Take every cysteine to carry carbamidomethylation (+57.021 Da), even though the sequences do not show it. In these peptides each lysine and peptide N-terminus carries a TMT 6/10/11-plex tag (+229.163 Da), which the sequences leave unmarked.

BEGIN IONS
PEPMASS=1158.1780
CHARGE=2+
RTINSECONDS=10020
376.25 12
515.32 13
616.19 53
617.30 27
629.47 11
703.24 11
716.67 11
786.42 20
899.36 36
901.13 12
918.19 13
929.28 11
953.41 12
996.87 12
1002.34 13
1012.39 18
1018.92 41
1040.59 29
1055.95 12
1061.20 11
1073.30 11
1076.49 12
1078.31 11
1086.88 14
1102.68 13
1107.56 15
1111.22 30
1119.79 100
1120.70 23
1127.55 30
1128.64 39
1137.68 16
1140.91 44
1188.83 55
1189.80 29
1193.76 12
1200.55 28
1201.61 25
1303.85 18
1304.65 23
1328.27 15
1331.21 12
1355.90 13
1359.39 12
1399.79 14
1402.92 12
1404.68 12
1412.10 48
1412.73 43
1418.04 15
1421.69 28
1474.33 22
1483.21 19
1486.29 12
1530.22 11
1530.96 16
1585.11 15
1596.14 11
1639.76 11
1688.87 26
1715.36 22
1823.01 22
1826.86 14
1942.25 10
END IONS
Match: GVELSALLDLNTEELIK
How sure: highly likely
Mods: only the fixed ones
Formula: C98[13C]8H181N21[15N]2O33
Mass error: +0.6 ppm
Share of listed intensity explained: 20%
Backbone bonds with an ion: 7 of 16
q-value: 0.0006
Taxon: Paratrimastix pyriformis
Labelled peaks: y1 (376.25) | b3 (515.32) | b6 (786.42) | b7 (899.36) | y14^2+ (901.13) | b8 (1012.39) | b9 (1127.55) | y8 (1188.83) | y8 13C (1189.80) | y9 (1303.85) | y10-17 (1399.79) | b15 (1826.86)

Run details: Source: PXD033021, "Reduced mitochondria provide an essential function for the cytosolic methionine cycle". Species sampled: Paratrimastix pyriformis. Proteolytic enzyme: trypsin. Precursors were fragmented using CID; instrument: Orbitrap Fusion. Expect fragment mass errors of up to 0.5 m/z.